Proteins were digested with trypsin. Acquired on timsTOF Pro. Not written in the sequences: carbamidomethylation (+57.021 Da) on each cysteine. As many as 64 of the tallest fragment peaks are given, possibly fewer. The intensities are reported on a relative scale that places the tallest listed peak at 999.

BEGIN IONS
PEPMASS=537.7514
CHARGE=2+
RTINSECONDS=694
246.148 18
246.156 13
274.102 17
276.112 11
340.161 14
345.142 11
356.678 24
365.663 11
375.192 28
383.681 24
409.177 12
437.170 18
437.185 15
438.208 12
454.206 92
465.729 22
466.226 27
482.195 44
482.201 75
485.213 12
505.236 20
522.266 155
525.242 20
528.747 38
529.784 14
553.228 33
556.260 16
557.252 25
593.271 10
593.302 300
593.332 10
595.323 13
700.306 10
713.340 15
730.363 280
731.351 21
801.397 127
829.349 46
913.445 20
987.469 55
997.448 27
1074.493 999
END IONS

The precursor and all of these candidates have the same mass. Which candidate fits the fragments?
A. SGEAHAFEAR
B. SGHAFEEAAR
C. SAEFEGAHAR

A. b and y ions with a match: 14 for A, 4 for B and 3 for C.

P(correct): 99%
Annotation:
- prec, 1074.493
- y5, 593.302
- y6, 730.363
- y4, 522.266
- y7, 801.397
- a5, 454.206
- b5, 482.201
- y9, 987.469
- b8, 829.349
- prec-H2O++, 528.747
- b6, 553.228
- y3, 375.192
- y6-H2O++, 356.678
- y8++, 465.729
- y4-NH3, 505.236
- a6, 525.242
- b3, 274.102
- y6-NH3, 713.340
- y2, 246.156
- int HAFE, 485.213
- b4, 345.142
- b7, 700.306